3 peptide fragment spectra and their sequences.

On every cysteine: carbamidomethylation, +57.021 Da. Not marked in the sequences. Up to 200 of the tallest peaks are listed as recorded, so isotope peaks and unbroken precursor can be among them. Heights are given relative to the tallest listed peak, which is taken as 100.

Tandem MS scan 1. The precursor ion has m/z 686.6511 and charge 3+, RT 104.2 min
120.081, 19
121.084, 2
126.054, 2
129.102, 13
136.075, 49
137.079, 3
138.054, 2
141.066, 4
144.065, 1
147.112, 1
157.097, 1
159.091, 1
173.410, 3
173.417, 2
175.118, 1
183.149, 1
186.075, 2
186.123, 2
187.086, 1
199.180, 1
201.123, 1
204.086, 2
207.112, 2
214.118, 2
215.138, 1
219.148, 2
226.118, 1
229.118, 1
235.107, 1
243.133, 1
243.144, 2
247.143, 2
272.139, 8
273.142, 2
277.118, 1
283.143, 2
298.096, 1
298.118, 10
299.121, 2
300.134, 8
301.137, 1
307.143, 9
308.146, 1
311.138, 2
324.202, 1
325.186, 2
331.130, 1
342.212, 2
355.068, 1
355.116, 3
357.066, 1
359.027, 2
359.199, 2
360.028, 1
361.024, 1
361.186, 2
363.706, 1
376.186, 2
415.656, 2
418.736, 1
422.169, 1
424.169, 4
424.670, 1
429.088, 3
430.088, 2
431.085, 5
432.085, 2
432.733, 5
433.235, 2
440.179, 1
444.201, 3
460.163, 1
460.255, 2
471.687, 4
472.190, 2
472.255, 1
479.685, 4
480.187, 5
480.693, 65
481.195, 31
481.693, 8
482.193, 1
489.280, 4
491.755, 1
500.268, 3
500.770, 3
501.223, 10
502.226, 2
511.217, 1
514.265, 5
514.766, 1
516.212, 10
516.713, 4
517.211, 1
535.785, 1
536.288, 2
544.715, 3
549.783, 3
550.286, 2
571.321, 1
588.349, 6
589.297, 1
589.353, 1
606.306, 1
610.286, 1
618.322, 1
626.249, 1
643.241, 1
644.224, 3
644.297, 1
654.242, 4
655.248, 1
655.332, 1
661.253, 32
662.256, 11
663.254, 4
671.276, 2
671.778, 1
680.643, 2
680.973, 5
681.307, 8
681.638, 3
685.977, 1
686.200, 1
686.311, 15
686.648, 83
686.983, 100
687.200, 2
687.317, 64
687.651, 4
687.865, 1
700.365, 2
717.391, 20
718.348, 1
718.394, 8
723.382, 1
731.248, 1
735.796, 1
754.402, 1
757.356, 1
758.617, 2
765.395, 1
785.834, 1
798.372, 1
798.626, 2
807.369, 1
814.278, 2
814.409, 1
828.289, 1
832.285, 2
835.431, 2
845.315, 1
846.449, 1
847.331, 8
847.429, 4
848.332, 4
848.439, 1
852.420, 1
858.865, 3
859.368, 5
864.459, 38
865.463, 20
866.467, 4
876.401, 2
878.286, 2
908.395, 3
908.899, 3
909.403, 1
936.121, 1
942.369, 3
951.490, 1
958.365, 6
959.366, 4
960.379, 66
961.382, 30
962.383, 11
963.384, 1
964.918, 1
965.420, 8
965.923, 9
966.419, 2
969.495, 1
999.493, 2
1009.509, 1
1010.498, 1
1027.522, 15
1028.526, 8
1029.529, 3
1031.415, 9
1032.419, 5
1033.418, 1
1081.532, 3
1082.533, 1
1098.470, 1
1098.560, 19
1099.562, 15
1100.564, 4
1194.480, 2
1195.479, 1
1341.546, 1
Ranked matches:
1. KNVFVEFYAP[Oxidation]WCGHCK (probable)
From protein: Protein disulfide-isomerase (P4HB, P07237)
Protein's organism: Homo sapiens
Assigned peaks: 120.08 imm F, 121.08 imm F isotope, 129.10 y1-H2O, 136.08 imm Y, 137.08 imm Y isotope, 147.11 y1, 159.09 imm W, 186.12 int. NV-CO, 201.12 int. VE-CO, 207.11 int. YA-CO, 214.12 int. NV, 219.15 int. VF-CO, 226.12 b2-NH3, 229.12 int. VE, 235.11 int. YA, 243.14 b2, 247.14 int. VF, 272.14 int. P[Oxidation]W-CO, 273.14 int. P[Oxidation]W-CO isotope, 277.12 int. EF, 283.14 int. FY-CO, 298.10 int. HC, 300.13 int. P[Oxidation]W, 301.14 int. P[Oxidation]W isotope, 307.14 y2, 308.15 y2 isotope, 311.14 int. FY, 324.20 b3-H2O, 325.19 b3-NH3, 331.13 y5++, 342.21 b3, 355.12 int. CGH, 359.20 b6++, 361.19 int. NVF, 376.19 int. FVE, 415.66 y6-NH3++, 422.17 int. EFY-H2O, 424.17 y6++, 424.67 y6++ isotope, 432.73 b7++, 433.24 b7++ isotope, 440.18 int. EFY, 444.20 y3, 460.16 int. P[Oxidation]WC, 460.26 int. NVFV, 472.26 b4-NH3, 480.69 y7++, 481.20 y7++ isotope, 481.69 y7++ 2nd isotope, 482.19 y7++ 3rd isotope, 489.28 b4, 501.22 y4, 502.23 y4 isotope, 511.22 int. EFYA, 514.27 b8++, 514.77 b8++ isotope, 516.21 y8++, 516.71 y8++ isotope, 517.21 y8++ 2nd isotope, 549.78 b9++, 550.29 b9++ isotope, 571.32 b5-NH3, 588.35 b5, 589.35 b5 isotope, 606.31 b10++, 644.22 y5-NH3, 654.24 int. P[Oxidation]WCGH, 655.25 int. P[Oxidation]WCGH isotope, 661.25 y5, 662.26 y5 isotope, 663.25 y5 2nd isotope, 671.28 y10++, 671.78 y10++ isotope, 680.64 prec-H2O+++, 680.97 prec-NH3+++, 681.31 prec-NH3+++ isotope, 681.64 prec-NH3+++ 2nd isotope, 686.65 prec+++, 686.98 prec+++ isotope, 687.32 prec+++ 2nd isotope, 687.65 prec+++ 3rd isotope, 700.37 b6-NH3, 717.39 b6, 718.39 b6 isotope, 735.80 y11++, 814.28 int. P[Oxidation]WCGHC, 846.45 b7-H2O, 847.33 y6, 847.43 b7-NH3, 848.33 y6 isotope, 848.44 b7-NH3 isotope, 858.87 y13++, 859.37 y13++ isotope, 864.46 b7, 865.46 b7 isotope, 866.47 b7 2nd isotope, 876.40 b14++, 908.40 y14++, 908.90 y14++ isotope, 909.40 y14++ 2nd isotope, 960.38 y7, 961.38 y7 isotope, 962.38 y7 2nd isotope, 963.38 y7 3rd isotope, 965.42 y15++, 965.92 y15++ isotope, 966.42 y15++ 2nd isotope, 1009.51 b8-H2O, 1010.50 b8-NH3, 1027.52 b8, 1028.53 b8 isotope, 1029.53 b8 2nd isotope, 1031.42 y8, 1032.42 y8 isotope, 1033.42 y8 2nd isotope, 1081.53 b9-NH3, 1082.53 b9-NH3 isotope, 1098.56 b9, 1099.56 b9 isotope, 1100.56 b9 2nd isotope, 1194.48 y9, 1195.48 y9 isotope, 1341.55 y10

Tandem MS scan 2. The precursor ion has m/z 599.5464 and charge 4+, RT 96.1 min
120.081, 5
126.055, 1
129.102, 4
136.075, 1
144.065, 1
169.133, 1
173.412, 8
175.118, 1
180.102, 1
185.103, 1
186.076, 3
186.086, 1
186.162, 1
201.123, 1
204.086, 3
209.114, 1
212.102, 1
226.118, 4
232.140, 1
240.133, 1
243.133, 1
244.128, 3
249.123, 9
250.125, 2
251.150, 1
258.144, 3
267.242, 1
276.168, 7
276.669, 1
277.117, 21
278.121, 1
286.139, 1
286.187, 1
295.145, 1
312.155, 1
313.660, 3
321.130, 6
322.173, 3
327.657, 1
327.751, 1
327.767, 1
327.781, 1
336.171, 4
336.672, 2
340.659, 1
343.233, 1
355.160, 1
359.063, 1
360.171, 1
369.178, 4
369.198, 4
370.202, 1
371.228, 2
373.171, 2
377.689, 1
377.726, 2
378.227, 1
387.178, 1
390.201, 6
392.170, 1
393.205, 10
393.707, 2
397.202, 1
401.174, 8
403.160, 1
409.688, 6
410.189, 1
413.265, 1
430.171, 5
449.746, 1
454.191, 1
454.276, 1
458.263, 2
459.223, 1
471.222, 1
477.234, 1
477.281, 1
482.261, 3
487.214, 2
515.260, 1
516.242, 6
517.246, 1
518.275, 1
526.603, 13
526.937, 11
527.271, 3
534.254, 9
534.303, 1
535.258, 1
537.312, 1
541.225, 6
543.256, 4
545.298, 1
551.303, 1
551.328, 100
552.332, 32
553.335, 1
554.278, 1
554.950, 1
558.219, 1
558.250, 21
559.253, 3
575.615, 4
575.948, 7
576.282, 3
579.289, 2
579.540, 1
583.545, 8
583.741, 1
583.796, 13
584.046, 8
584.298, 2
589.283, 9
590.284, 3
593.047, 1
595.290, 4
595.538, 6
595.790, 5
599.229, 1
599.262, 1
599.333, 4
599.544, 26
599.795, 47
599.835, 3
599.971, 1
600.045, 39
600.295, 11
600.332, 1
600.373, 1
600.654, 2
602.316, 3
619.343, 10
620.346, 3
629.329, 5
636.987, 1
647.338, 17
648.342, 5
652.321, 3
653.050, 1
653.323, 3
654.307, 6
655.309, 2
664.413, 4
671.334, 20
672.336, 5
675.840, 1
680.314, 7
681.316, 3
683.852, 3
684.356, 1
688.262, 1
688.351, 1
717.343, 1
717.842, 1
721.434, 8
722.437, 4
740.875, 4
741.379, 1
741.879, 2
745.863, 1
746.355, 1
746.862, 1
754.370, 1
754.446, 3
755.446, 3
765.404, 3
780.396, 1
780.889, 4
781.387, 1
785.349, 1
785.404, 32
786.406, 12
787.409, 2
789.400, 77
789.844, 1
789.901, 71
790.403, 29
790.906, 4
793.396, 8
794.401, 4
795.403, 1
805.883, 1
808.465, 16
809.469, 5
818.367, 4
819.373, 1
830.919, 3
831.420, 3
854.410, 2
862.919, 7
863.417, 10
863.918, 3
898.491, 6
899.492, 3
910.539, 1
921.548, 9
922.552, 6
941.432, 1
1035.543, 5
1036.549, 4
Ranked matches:
1. DKENALM[Oxidation]PNW[Dioxidation]LHLPVGYHGR (probable)
From protein: Fumarylacetoacetase (FAH, P16930)
Protein's organism: Homo sapiens
Assigned peaks: 136.08 imm Y, 175.12 y1, 185.10 y3++, 186.09 int. NA, 212.10 int. PN, 226.12 b2-H2O, 232.14 y2, 240.13 int. KE-H2O, 244.13 b2, 251.15 int. LH, 258.14 int. KE, 295.15 y5++, 327.66 b6-NH3++, 336.17 b6++, 336.67 b6++ isotope, 355.16 b3-H2O, 369.20 y3, 370.20 y3 isotope, 373.17 b3, 393.21 y7++, 393.71 y7++ isotope, 401.17 b7-NH3++, 409.69 b7++, 410.19 b7++ isotope, 430.17 int. PNW[Dioxidation], 449.75 y8++, 487.21 b4, 518.28 y9++, 526.60 y13+++, 526.94 y13+++ isotope, 527.27 y13+++ 2nd isotope, 541.23 b5-NH3, 543.26 int. PNW[Dioxidation]L, 558.25 b5, 559.25 b5 isotope, 575.62 y14+++, 575.95 y14+++ isotope, 576.28 y14+++ 2nd isotope, 583.55 prec-CH4SO++++, 583.80 prec-CH4SO++++ isotope, 584.05 prec-CH4SO++++ 2nd isotope, 584.30 prec-CH4SO++++ 3rd isotope, 589.28 y5, 590.28 y5 isotope, 595.29 prec-NH3++++, 595.54 prec-NH3++++ isotope, 595.79 prec-NH3++++ 2nd isotope, 599.54 prec++++, 599.80 prec++++ isotope, 600.05 prec++++ 2nd isotope, 600.30 prec++++ 3rd isotope, 636.99 y16+++, 654.31 b6-NH3, 655.31 b6-NH3 isotope, 671.33 b6, 672.34 b6 isotope, 680.31 int. PNW[Dioxidation]LH, 681.32 int. PNW[Dioxidation]LH isotope, 683.85 y11++, 684.36 y11++ isotope, 688.35 y6, 740.88 y12++, 741.38 y12++ isotope, 754.37 b7-CH4SO, 780.89 y13-NH3++, 781.39 y13-NH3++ isotope, 785.40 y7, 786.41 y7 isotope, 787.41 y7 2nd isotope, 789.40 y13++, 789.90 y13++ isotope, 790.40 y13++ 2nd isotope, 790.91 y13++ 3rd isotope, 793.40 int. PNW[Dioxidation]LHL, 794.40 int. PNW[Dioxidation]LHL isotope, 795.40 int. PNW[Dioxidation]LHL 2nd isotope, 805.88 b13++, 818.37 b7, 819.37 b7 isotope, 830.92 y14-CH4SO++, 831.42 y14-CH4SO++ isotope, 854.41 b14++, 862.92 y14++, 863.42 y14++ isotope, 863.92 y14++ 2nd isotope, 898.49 y8, 899.49 y8 isotope, 1035.54 y9, 1036.55 y9 isotope

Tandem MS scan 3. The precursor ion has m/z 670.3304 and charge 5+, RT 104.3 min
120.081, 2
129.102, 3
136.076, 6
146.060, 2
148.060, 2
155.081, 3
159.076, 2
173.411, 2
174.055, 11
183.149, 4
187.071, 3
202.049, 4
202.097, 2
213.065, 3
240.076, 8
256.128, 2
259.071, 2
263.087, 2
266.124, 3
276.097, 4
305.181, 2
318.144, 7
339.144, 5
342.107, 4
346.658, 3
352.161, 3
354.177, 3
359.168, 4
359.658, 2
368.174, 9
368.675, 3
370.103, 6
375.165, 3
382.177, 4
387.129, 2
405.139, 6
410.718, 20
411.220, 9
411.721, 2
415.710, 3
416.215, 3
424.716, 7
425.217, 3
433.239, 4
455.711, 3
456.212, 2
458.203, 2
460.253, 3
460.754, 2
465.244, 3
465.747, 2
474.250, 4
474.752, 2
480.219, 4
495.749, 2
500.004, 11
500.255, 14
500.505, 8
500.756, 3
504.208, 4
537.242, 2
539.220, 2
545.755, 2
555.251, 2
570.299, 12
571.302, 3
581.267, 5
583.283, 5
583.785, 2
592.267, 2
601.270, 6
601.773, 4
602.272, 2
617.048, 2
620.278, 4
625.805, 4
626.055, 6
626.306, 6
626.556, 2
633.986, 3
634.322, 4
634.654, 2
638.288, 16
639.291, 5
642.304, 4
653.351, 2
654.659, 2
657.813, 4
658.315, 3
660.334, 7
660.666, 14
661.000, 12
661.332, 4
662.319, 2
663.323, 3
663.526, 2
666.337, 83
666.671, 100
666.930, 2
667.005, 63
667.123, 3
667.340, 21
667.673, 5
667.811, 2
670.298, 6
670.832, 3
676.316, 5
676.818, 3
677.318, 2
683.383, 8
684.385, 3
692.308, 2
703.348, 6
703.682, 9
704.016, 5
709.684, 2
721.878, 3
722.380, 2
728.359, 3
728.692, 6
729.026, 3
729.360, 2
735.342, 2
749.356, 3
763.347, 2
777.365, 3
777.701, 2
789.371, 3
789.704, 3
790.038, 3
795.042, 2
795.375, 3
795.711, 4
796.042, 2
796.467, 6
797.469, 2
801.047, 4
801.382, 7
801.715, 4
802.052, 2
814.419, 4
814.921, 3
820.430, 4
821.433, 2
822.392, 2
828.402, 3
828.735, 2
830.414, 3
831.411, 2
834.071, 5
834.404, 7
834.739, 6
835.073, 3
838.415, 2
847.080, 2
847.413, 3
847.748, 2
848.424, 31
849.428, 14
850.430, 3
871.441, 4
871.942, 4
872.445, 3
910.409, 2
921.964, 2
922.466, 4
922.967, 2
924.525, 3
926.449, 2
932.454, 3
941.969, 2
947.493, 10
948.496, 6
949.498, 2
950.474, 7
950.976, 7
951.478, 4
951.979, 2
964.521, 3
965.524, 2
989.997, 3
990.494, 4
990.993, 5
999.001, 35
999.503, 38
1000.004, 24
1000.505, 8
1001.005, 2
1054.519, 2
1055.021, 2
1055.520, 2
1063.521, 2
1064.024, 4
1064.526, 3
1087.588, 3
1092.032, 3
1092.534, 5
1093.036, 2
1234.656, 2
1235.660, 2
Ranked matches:
1. VDHQTGPIVW[Dioxidation]GEPGTNGQHAFYQLIHQGTK (probable)
From protein: Glucose-6-phosphate isomerase (GPI, P06744)
Protein's organism: Homo sapiens
Assigned peaks: 120.08 imm F, 129.10 y1-H2O, 136.08 imm Y, 155.08 int. GP, 159.08 int. TG, 187.07 int. GE, 256.13 int. TGP, 266.12 int. HQ, 276.10 int. W[Dioxidation]G, 305.18 y3, 318.14 int. VW[Dioxidation], 352.16 b3, 359.17 b7-H2O++, 359.66 b7-NH3++, 368.17 b7++, 368.68 b7++ isotope, 375.17 int. VW[Dioxidation]G, 382.18 int. AFY, 387.13 int. W[Dioxidation]GE-H2O, 405.14 int. W[Dioxidation]GE, 415.71 b8-H2O++, 416.22 b8-H2O++ isotope, 424.72 b8++, 425.22 b8++ isotope, 433.24 y4, 465.24 b9-H2O++, 465.75 b9-H2O++ isotope, 474.25 b9++, 474.75 b9++ isotope, 480.22 b4, 504.21 int. VW[Dioxidation]GE, 555.25 int. PGTNGQ, 570.30 y5, 571.30 y5 isotope, 581.27 b5, 583.28 b10++, 583.79 b10++ isotope, 620.28 b6-H2O, 633.99 y17+++, 634.32 y17+++ isotope, 634.65 y17+++ 2nd isotope, 638.29 b6, 639.29 b6 isotope, 653.35 y11++, 666.34 y18+++, 666.67 y18+++ isotope, 666.93 prec-NH3^5, 667.01 y18+++ 2nd isotope, 667.34 y18+++ 3rd isotope, 676.32 b12++, 676.82 b12++ isotope, 677.32 b12++ 2nd isotope, 683.38 y6, 684.39 y6 isotope, 721.88 y12++, 722.38 y12++ isotope, 728.36 y20+++, 728.69 y20+++ isotope, 729.03 y20+++ 2nd isotope, 729.36 y20+++ 3rd isotope, 735.34 b7, 796.47 y7, 797.47 y7 isotope, 801.05 y21+++, 801.38 y21+++ isotope, 801.72 y21+++ 2nd isotope, 802.05 y21+++ 3rd isotope, 814.42 y14++, 814.92 y14++ isotope, 820.43 a8, 821.43 a8 isotope, 830.41 b8-H2O, 831.41 b8-H2O isotope, 834.07 y22+++, 834.40 y22+++ isotope, 834.74 y22+++ 2nd isotope, 835.07 y22+++ 3rd isotope, 848.42 b8, 849.43 b8 isotope, 850.43 b8 2nd isotope, 871.44 y15++, 871.94 y15++ isotope, 872.45 y15++ 2nd isotope, 921.96 y16++, 922.47 y16++ isotope, 922.97 y16++ 2nd isotope, 924.53 y8, 941.97 y17-NH3++, 947.49 b9, 948.50 b9 isotope, 949.50 b9 2nd isotope, 950.47 y17++, 950.98 y17++ isotope, 951.48 y17++ 2nd isotope, 951.98 y17++ 3rd isotope, 990.00 y18-H2O++, 990.49 y18-NH3++, 990.99 y18-NH3++ isotope, 999.00 y18++, 999.50 y18++ isotope, 1000.00 y18++ 2nd isotope, 1000.51 y18++ 3rd isotope, 1054.52 y19-H2O++, 1055.02 y19-H2O++ isotope, 1055.52 y19-H2O++ 2nd isotope, 1063.52 y19++, 1064.02 y19++ isotope, 1064.53 y19++ 2nd isotope, 1087.59 y9, 1092.03 y20++, 1092.53 y20++ isotope, 1093.04 y20++ 2nd isotope, 1234.66 y10, 1235.66 y10 isotope

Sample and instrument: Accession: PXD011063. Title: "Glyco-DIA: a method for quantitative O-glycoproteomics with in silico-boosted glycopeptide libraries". The sample analysed here came from Homo sapiens. The sample: material: cells; extract: tryptic digest, VVA lectin enrichment (Tn glycopeptides). Enzyme used for proteolysis: trypsin. Fragment spectra were generated by HCD and measured on Orbitrap Fusion.